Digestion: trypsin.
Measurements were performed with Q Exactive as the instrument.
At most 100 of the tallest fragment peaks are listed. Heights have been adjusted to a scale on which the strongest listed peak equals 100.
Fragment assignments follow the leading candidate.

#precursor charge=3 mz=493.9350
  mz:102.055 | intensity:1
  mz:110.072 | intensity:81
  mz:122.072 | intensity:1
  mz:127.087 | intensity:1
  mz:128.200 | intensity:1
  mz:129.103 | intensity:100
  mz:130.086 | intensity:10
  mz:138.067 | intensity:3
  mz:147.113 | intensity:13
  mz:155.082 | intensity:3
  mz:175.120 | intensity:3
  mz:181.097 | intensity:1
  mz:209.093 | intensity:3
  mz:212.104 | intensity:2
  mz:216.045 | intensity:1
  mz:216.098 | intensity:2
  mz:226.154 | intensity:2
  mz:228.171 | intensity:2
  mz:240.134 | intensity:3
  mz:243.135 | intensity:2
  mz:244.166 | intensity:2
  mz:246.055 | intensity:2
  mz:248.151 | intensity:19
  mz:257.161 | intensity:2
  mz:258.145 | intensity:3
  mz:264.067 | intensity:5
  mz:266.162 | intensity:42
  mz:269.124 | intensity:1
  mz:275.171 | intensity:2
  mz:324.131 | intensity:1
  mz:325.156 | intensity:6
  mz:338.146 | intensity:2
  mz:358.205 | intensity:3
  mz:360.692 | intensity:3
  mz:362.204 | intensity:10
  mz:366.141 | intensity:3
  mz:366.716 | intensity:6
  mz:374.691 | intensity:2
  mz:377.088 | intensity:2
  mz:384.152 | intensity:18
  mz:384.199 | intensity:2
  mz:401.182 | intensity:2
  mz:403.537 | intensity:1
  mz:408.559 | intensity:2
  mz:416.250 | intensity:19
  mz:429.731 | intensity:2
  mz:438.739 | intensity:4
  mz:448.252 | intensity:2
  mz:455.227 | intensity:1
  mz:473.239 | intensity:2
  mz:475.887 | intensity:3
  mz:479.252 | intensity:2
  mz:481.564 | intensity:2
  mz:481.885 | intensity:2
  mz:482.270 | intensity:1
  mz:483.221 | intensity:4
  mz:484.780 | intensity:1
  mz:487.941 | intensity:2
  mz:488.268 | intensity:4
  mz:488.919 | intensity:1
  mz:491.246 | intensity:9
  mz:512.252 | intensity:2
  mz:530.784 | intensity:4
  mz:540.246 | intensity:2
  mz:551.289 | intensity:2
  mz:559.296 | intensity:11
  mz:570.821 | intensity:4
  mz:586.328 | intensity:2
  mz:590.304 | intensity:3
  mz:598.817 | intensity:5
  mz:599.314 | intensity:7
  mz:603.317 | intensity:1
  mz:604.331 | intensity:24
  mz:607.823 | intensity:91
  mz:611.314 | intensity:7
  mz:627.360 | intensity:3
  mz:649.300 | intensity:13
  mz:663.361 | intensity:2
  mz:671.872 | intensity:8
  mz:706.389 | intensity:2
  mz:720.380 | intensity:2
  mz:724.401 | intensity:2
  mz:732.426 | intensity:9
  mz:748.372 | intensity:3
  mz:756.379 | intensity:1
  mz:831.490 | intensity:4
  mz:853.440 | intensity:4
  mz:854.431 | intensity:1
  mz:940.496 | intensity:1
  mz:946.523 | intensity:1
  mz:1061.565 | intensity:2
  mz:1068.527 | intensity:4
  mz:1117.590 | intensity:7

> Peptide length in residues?
It has 14 residues.

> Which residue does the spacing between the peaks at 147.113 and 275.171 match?
Gap: 128.058 | Match: glutamine (Q) | Residue mass: 128.059

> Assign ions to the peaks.
102.055: imm E
110.072: imm H
127.087: PG-CO internal
129.103: y1-H2O
130.086: y1-NH3
147.113: y1
155.082: PG internal
212.104: PGG internal
216.098: SQ internal
226.154: KP internal
228.171: VK internal
243.135: IE internal
248.151: b2-H2O
257.161: y2-H2O
258.145: y2-NH3
266.162: b2
269.124: PGGG internal
275.171: y2
325.156: b7(2+)
358.205: y6-NH3(2+)
362.204: y3
366.716: y6(2+)
374.691: b8(2+)
384.152: PGGGD internal
416.250: y7(2+)
429.731: b9-H2O(2+)
438.739: b9(2+)
448.252: y13(3+)
473.239: y4-H2O
483.221: PGGGDV internal
491.246: y4
530.784: y10(2+)
551.289: b11-NH3(2+)
559.296: y11(2+)
598.817: y12-H2O(2+)
599.314: y12-NH3(2+)
603.317: b12(2+)
604.331: y5
607.823: y12(2+)
649.300: b7
663.361: y13-NH3(2+)
671.872: y13(2+)
720.380: a8
732.426: y6
748.372: b8
831.490: y7
946.523: y8
1117.590: y11

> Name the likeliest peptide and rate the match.
1. HKPGGGDVKIESQK: very high